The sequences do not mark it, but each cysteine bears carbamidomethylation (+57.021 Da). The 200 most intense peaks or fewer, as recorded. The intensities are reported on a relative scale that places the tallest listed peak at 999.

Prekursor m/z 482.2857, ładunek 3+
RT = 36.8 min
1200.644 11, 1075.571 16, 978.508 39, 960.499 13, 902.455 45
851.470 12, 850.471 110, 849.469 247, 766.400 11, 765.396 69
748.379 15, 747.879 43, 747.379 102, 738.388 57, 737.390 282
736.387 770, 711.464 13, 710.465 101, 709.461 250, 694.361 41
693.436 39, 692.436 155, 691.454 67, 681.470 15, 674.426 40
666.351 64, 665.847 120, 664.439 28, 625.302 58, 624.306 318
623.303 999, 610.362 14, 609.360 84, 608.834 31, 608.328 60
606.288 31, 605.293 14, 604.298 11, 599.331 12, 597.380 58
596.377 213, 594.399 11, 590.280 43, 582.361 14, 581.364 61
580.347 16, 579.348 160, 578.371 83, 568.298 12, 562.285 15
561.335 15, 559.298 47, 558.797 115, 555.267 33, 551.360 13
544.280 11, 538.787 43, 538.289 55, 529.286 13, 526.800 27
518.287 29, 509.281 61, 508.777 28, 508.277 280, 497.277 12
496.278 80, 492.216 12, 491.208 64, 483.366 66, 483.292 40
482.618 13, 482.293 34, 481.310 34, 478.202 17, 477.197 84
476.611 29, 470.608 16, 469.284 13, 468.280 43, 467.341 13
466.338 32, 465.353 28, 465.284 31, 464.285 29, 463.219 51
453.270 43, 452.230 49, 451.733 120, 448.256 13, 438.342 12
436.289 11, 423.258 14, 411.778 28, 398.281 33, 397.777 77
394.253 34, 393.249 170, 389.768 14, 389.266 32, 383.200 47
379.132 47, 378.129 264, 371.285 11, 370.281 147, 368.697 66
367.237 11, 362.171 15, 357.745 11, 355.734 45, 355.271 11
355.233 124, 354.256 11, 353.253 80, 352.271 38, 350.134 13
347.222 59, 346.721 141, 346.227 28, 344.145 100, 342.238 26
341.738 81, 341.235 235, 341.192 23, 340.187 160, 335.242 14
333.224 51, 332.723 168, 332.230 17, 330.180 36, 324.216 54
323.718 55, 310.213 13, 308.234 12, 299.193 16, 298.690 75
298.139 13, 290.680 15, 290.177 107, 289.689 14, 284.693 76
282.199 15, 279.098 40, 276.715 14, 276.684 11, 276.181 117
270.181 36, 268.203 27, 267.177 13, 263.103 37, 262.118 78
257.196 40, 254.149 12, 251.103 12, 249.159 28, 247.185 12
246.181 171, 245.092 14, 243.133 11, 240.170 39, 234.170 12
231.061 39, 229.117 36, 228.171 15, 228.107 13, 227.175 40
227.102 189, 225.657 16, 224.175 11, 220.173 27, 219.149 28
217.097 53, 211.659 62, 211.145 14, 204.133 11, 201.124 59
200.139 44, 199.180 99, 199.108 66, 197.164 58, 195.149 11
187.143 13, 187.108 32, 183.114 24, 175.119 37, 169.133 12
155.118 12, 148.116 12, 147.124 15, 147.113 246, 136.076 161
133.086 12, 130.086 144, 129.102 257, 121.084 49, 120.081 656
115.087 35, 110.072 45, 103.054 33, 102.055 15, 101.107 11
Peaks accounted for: {"147.113": "y1 +K", "246.181": "y2 +V", "393.249": "y3 +F", "508.277": "y4 +D", "623.303": "y5 +D", "736.387": "y6 +I", "368.697": "y6^2", "849.469": "y7 +L", "978.508": "y8 +E", "1075.571": "y9 +P", "538.289": "y9^2", "257.196": "b2 +KK", "129.102": "b2^2", "370.281": "b3 +I", "234.170": "b4^2 +P", "596.377": "b5 +E", "298.690": "b5^2", "709.461": "b6 +L", "355.233": "b6^2", "411.778": "b7^2 +I", "526.800": "b9^2 +DD", "130.086": "y1-NH3", "228.171": "y2-H2O", "605.293": "y5-H2O", "960.499": "y8-H2O", "529.286": "y9-H2O^2", "240.170": "b2-NH3", "352.271": "b3-H2O", "353.253": "b3-NH3", "225.657": "b4-NH3^2", "578.371": "b5-H2O", "579.348": "b5-NH3", "289.689": "b5-H2O^2", "290.177": "b5-NH3^2", "691.454": "b6-H2O", "692.436": "b6-NH3", "346.227": "b6-H2O^2", "346.721": "b6-NH3^2", "518.287": "b9-NH3^2", "101.107": "a1", "681.470": "a6", "476.611": "parent-NH3^3", "199.108": "int(PE-CO)", "199.180": "int(LI-CO)", "201.124": "int(ID-CO)", "211.145": "int(IP)", "227.102": "int(PE)", "227.175": "int(LI)", "229.117": "int(ID)", "231.061": "int(DD)", "243.133": "int(EL)", "263.103": "int(DF)", "340.187": "int(IPE)", "344.145": "int(IDD)", "362.171": "int(DFV)", "378.129": "int(DDF)", "453.270": "int(IPEL)", "468.280": "int(KIPE)", "477.197": "int(DDFV)", "568.298": "int(PELID)", "102.055": "imm. E", "120.081": "imm. F", "121.084": "imm. F+i", "148.116": "y1+i", "228.107": "int(PE)+i", "247.185": "y2+i", "290.680": "b5-NH3^2+i", "299.193": "b5^2+i", "341.192": "int(IPE)+i", "347.222": "b6-NH3^2+i", "354.256": "b3-NH3+i", "355.734": "b6^2+i", "371.285": "b3+i", "379.132": "int(DDF)+i", "394.253": "y3+i", "469.284": "int(KIPE)+i", "478.202": "int(DDFV)+i", "509.281": "y4+i", "538.787": "y9^2+i", "580.347": "b5-NH3+i", "597.380": "b5+i", "624.306": "y5+i", "693.436": "b6-NH3+i", "710.465": "b6+i", "711.464": "b6+2i", "737.390": "y6+i", "738.388": "y6+2i", "850.471": "y7+i", "851.470": "y7+2i"}
Proposed peptide: KKIPELIDDFVK (very high)
Chemical formula: C68H113N15O19 | Theoretical neutral mass: 1443.8337 Da | Error: +1.1 ppm | Matched intensity: 67% | Bond coverage: 10 of 11 | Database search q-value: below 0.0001 | Observed mass: 1443.835 Da

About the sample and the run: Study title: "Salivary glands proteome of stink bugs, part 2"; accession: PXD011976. The sample material stems from Nezara viridula. The protease used was trypsin. The mass spectrometer was Q Exactive Plus.